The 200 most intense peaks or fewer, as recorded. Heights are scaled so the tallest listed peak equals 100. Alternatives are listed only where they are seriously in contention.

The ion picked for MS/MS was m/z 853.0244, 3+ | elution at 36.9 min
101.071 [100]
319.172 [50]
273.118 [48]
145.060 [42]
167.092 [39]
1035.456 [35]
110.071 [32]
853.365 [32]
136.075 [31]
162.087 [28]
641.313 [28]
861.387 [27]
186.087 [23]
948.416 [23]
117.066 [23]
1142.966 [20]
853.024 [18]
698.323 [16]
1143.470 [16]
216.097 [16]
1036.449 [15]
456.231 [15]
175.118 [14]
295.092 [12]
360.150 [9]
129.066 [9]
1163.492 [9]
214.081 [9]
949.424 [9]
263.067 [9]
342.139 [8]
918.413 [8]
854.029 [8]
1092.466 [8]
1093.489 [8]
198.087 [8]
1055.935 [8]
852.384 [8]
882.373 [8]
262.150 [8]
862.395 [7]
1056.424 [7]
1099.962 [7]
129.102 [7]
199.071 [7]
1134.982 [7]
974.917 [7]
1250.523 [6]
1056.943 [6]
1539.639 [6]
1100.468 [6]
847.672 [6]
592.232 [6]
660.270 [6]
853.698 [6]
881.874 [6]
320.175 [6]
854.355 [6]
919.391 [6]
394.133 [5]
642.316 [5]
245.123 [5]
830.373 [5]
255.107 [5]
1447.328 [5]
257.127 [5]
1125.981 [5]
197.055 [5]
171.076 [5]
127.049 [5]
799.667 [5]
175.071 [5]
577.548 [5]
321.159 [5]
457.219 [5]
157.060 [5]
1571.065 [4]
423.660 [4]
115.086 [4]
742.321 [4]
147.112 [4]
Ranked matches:
1. SGQSSYGQH[Carbamidomethyl]SSGSSQSSGYGQHGSR (prob. 65%)
2. another sequence or form (prob. 35%)
Measured neutral mass: 2556.051 Da
Peak labels:
m/z 175.118: y1
m/z 262.150: y2
m/z 319.172: y3
m/z 456.231: y4
m/z 641.313: y6
m/z 321.159: y6 2+
m/z 861.387: y8
m/z 948.416: y9
m/z 1035.456: y10
m/z 1250.523: y12
m/z 881.874: y17 2+
m/z 1055.935: y20 2+
m/z 1142.966: y22 2+
m/z 145.060: b2
m/z 273.118: b3
m/z 360.150: b4
m/z 127.049: b2-H2O
m/z 255.107: b3-H2O
m/z 342.139: b4-H2O
m/z 592.232: b6-H2O
m/z 117.066: a2
m/z 245.123: a3
m/z 853.024: parent 3+
m/z 157.060: int. SS-H2O
m/z 175.071: int. SS
m/z 186.087: int. GQ
m/z 198.087: int. QS-H2O
m/z 216.097: int. QS
m/z 101.071: immonium Q
m/z 110.071: immonium H
m/z 136.075: immonium Y
m/z 320.175: y3 13C
m/z 642.316: y6 13C
m/z 853.365: parent 3+ 13C
m/z 853.698: parent 3+ 13C2
m/z 854.029: parent 3+ 13C3
m/z 862.395: y8 13C
m/z 882.373: y17 2+ 13C
m/z 949.424: y9 13C
m/z 1143.470: y22 2+ 13C

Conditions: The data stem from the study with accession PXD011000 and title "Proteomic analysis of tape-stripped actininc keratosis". The analysed material came from Homo sapiens. Sample details: material: tape-stripped skin stratum corneum; clinical group: normal skin. The protease here was trypsin. Spectra from Q Exactive, fragmentation method HCD.